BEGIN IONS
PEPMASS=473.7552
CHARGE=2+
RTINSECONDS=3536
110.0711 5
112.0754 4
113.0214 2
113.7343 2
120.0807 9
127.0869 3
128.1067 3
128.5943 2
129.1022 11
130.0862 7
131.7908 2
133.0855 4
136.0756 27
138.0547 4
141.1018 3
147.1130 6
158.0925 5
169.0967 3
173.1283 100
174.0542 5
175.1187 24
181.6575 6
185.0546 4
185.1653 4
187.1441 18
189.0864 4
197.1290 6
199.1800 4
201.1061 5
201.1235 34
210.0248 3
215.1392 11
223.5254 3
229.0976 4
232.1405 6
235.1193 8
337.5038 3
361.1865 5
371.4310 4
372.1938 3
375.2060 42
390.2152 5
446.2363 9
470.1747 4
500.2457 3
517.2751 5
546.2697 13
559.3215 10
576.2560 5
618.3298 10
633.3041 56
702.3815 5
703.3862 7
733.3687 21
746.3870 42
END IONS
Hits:
1. SLISGNPMK, 99%
Modifications: none; Elemental formula: C40H71N11O13S; Calculated monoisotopic mass: 945.4954 Da; Matched intensity: 51%; Cleavages seen: 5 of 8; Residues the ladder does not order: S1-L2, G5-N6, P7-M8
Ion assignments:
y_1-18	129.1022
y_1-17	130.0862
y_1	147.1130
a_2	173.1283
b_2	201.1235
y_3	375.2060
y_5	546.2697
y_6	633.3041
y_7	746.3870

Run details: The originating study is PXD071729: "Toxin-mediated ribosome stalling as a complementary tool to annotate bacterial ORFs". Taxonomy: Mycobacterium tuberculosis H37Rv. The protein sample was treated with trypsin for digestion. Acquisition instrument: Orbitrap Eclipse.